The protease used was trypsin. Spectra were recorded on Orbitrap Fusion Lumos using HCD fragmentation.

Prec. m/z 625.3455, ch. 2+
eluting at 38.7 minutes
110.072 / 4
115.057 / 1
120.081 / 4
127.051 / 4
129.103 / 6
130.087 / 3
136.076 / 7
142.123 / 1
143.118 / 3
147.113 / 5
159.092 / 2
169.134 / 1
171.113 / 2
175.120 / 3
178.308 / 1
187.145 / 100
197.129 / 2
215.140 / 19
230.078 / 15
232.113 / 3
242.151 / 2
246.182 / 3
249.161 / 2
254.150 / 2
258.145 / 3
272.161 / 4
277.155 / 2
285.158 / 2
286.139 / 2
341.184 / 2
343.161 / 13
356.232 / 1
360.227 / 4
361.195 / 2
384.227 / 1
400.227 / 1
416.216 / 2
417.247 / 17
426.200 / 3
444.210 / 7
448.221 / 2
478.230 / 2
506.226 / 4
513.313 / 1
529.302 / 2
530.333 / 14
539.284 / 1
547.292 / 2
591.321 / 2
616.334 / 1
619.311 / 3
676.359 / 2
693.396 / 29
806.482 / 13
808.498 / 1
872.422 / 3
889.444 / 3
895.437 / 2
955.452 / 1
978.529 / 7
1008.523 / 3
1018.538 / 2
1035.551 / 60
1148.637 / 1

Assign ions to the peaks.
147.113 = y1 +K | 246.182 = y2 +V | 360.227 = y3 +N | 417.247 = y4 +G | 530.333 = y5 +L | 693.396 = y6 +Y | 806.482 = y7 +I | 978.529 = y8 +D[+57.0215] | 1035.551 = y9 +G | 1148.637 = y10 +L | 215.140 = b2 +TL | 272.161 = b3 +G | 444.210 = b4 +D[+57.0215] | 129.103 = y1-18 | 130.087 = y1-17 | 197.129 = b2-18 | 254.150 = b3-18 | 426.200 = b4-18 | 539.284 = b5-18 | 187.145 = a2 | 416.216 = a4 | 616.334 = parent-18^2 | 143.118 = internal LG-28 | 171.113 = internal LG | 230.078 = internal GD[+57.0215] | 249.161 = internal IY-28 | 258.145 = internal D[+57.0215]I-28 | 277.155 = internal IY | 285.158 = internal LGN | 286.139 = internal D[+57.0215]I | 343.161 = internal LGD[+57.0215] | 384.227 = internal LGNV | 448.221 = internal YLGN | 506.226 = internal GD[+57.0215]IY | 136.076 = Y immonium

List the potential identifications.
TLGD[+57.0215]IYLGNVK - good